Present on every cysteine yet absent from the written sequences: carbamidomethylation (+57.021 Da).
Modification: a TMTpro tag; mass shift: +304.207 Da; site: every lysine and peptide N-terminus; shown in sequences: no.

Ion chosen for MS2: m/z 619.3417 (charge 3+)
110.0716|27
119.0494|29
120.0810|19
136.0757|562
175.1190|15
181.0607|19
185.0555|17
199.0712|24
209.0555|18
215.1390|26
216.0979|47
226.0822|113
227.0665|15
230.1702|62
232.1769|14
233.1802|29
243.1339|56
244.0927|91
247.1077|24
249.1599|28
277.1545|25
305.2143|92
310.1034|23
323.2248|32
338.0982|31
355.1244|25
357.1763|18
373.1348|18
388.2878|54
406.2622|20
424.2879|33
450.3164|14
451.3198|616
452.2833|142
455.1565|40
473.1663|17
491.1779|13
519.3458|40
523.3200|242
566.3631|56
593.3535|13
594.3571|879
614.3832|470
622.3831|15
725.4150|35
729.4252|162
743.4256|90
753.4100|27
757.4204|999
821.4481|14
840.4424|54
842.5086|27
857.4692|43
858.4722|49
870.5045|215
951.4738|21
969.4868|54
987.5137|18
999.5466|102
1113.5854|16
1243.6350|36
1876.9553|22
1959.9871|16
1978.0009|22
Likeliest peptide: FAAYLENEYK
Assignment confidence: confident, 99%
Matched intensity: 87%
Cleavages seen: 9 of 9
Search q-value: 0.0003
From protein: Alpha-1,4 glucan phosphorylase (PYGM, A0A9F5J0H7)
Protein positions: 471-480
Organism: Python bivittatus
Order taken from the database: none
Peak annotations:
110.0716|27 <unassigned>
119.0494|29 <unassigned>
120.0810|19 <F immonium>
136.0757|562 <Y immonium>
175.1190|15 <unassigned>
181.0607|19 <unassigned>
185.0555|17 <unassigned>
199.0712|24 <unassigned>
209.0555|18 <unassigned>
215.1390|26 <internal LE-CO>
216.0979|47 <internal EN-CO>
226.0822|113 <internal EN-H2O>
227.0665|15 <unassigned>
230.1702|62 <unassigned>
232.1769|14 <unassigned>
233.1802|29 <unassigned>
243.1339|56 <internal LE>
244.0927|91 <internal EN>
247.1077|24 <unassigned>
249.1599|28 <internal YL-CO>
277.1545|25 <internal YL>
305.2143|92 <tag ion>
310.1034|23 <unassigned>
323.2248|32 <unassigned>
338.0982|31 <unassigned>
355.1244|25 <internal ENE-H2O>
357.1763|18 <internal LEN>
373.1348|18 <internal ENE>
388.2878|54 <unassigned>
406.2622|20 <unassigned>
424.2879|33 <a1>
450.3164|14 <unassigned>
451.3198|616 <y1>
452.2833|142 <b1>
455.1565|40 <unassigned>
473.1663|17 <unassigned>
491.1779|13 <unassigned>
519.3458|40 <unassigned>
523.3200|242 <b2>
566.3631|56 <a3>
593.3535|13 <unassigned>
594.3571|879 <b3>
614.3832|470 <y2>
622.3831|15 <unassigned>
725.4150|35 <y3-H2O>
729.4252|162 <a4>
743.4256|90 <y3>
753.4100|27 <unassigned>
757.4204|999 <b4>
821.4481|14 <unassigned>
840.4424|54 <y4-NH3>
842.5086|27 <a5>
857.4692|43 <y4>
858.4722|49 <unassigned>
870.5045|215 <b5>
951.4738|21 <unassigned>
969.4868|54 <y5-NH3>
987.5137|18 <unassigned>
999.5466|102 <b6>
1113.5854|16 <b7>
1243.6350|36 <unassigned>
1876.9553|22 <unassigned>
1959.9871|16 <unassigned>
1978.0009|22 <unassigned>

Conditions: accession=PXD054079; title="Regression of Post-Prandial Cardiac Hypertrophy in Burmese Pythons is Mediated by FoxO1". organism=Python bivittatus. Experimental condition: material: heart ventricle tissue; mixed: pooled feeding timepoints (TMT multiplex). Cleavage enzyme: trypsin. Instrument = Q Exactive HF-X. Where isotope peaks gave a fragment's charge, it was converted to its singly charged m/z.